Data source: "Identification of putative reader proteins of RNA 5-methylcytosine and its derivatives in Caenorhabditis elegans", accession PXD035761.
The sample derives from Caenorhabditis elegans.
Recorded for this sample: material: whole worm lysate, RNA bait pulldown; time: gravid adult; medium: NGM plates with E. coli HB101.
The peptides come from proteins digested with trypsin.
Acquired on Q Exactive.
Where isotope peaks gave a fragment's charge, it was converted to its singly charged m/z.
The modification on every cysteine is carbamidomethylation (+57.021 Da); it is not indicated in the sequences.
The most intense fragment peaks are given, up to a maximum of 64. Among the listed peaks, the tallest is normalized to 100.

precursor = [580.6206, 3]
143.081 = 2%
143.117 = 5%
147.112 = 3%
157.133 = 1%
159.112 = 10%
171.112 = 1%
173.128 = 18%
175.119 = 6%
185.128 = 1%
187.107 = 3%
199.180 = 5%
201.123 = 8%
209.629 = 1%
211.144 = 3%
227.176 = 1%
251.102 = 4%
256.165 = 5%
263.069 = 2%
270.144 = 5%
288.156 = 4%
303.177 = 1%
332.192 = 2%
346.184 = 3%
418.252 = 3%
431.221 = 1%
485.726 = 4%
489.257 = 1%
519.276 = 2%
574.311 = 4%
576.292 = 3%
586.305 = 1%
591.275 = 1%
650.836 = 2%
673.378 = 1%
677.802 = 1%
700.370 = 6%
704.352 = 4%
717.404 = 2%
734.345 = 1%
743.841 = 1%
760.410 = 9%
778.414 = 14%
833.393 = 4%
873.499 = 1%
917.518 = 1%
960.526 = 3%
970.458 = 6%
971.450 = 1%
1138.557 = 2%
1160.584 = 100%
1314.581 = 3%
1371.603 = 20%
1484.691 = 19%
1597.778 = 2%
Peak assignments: 175.119 [y1+ +R]; 303.177 [y2+ +Q]; 489.257 [y3+ +W]; 576.292 [y4+ +S]; 704.352 [y5+ +Q]; 833.393 [y6+ +E]; 970.458 [y7+ +H]; 485.726 [y7++]; 1314.581 [y10+ +DTQ]; 1371.603 [y11+ +G]; 1484.691 [y12+ +L]; 1597.778 [y13+ +I]; 143.081 [b2+ +AA]; 256.165 [b3+ +I]; 591.275 [y9-H2O++]; 677.802 [y11-NH3++]; 734.345 [y12-NH3++]
Proposed sequence: AAILGDTQHEQSWQR - 0.99
Formula: C74H114N24O25
Calculated mass: 1738.8387 Da
Precursor error: +0.7 ppm
Cleavages seen: 11 of 14
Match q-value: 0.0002
Species: Caenorhabditis elegans
Observed mass: 1738.840 Da
Residues whose order the peaks leave open: D6-Q8